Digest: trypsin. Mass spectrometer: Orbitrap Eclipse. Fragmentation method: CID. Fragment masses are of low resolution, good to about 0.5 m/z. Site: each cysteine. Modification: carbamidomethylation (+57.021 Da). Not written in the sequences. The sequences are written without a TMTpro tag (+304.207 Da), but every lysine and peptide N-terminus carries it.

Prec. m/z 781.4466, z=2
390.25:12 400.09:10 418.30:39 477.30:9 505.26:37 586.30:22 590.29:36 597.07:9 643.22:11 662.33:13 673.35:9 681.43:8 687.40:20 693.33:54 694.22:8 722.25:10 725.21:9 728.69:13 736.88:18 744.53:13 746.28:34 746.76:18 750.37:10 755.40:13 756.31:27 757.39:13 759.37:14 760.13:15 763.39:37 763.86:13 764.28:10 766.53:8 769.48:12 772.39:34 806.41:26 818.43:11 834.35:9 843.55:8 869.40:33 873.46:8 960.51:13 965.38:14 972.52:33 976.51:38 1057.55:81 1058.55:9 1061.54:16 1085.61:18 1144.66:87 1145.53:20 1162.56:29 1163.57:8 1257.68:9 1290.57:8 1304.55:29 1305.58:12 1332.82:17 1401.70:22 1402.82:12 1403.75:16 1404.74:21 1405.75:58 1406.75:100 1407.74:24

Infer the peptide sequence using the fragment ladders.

The precursor's neutral mass is 1560.879 Da, given m/z 781.4466 and charge 2+.

Start at 19.018 (water plus a proton) and follow the y series from the C-terminus:
y(n) 590.29: +571.27 = a stretch of undetermined residues
y(n) 818.43: +228.14 = a gap consistent with D + L/I, or E + V, or M + P, or N + N
y(n) 960.51: +142.08 = tentatively A + A
y(n) 1057.55: +97.04 = P
y(n) 1144.66: +87.11 = S
Difference between MH+ and the last y ion: 417.23 = L/I with the terminal +304.21

b ions: N-terminus first, starting mass one proton (1.007):
b1 418.30: +417.29 = L/I with the terminal +304.21
b2 505.26: +86.96 = S
b4 673.35: +168.09 = a gap consistent with A + P
b5 744.53: +71.18 = A
b6 843.55: +99.02 = V
b7 972.52: +128.97 = E
b8 1085.61: +113.09 = L/I
(MH+ - H2O) less the final b ion: 458.27 = a stretch of undetermined residues

b 673.35 plus y 960.51 differs from the neutral mass plus two protons by 70.97 = A

Result: LSPAAVEL(458.27 Da), incomplete where a mass is shown. Mass does not tell L from I, so L stands for either.

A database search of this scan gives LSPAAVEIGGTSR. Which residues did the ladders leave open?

GGTSR weighs 458.224, for the gap of 458.27.
Calculated mass 1560.880 Da; observed 1560.879 Da.

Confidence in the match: firm, 99%
What each peak is: 390.25 (a1); 418.30 (b1); 477.30 (a2 or y5); 505.26 (b2); 590.29 (y6); 673.35 (b4); 744.53 (b5); 772.39 (parent-H2O²⁺); 818.43 (y8); 843.55 (b6); 960.51 (y10); 972.52 (b7); 1057.55 (y11); 1058.55 (y11+i); 1085.61 (b8); 1144.66 (y12); 1145.53 (y12+i)